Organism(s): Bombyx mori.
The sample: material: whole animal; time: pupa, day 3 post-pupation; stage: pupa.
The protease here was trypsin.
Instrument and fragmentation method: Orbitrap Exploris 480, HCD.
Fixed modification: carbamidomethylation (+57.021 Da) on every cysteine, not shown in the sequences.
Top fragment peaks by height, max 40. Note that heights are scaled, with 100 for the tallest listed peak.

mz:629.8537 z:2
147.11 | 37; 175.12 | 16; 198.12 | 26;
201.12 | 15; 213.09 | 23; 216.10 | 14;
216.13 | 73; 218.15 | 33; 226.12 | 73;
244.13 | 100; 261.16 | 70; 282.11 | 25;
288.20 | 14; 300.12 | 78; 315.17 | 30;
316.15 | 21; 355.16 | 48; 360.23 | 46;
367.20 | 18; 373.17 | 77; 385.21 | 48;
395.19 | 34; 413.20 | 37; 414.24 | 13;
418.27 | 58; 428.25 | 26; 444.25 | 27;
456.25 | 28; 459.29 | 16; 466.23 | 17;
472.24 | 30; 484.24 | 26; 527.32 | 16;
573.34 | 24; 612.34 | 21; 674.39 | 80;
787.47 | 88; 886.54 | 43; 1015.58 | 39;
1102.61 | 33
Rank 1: [Formyl]-KSEVITNVVNK (confidence 0.80); or K[Formyl]SEVITNVVNK (confidence 0.10)
The fragments leave the site open.
Peak assignments (best match): 147.11 = y1, 261.16 = y2, 360.23 = y3, 459.29 = y4, 573.34 = y5, 674.39 = y6, 787.47 = y7, 886.54 = y8, 1015.58 = y9, 1102.61 = y10, 244.13 = b2, 373.17 = b3, 472.24 = b4, 226.12 = b2-H2O, 355.16 = b3-H2O, 216.13 = a2, 444.25 = a4, 216.10 = internal TN, 315.17 = internal TNV, 316.15 = internal SEV, 414.24 = internal TNVV, 428.25 = internal VITN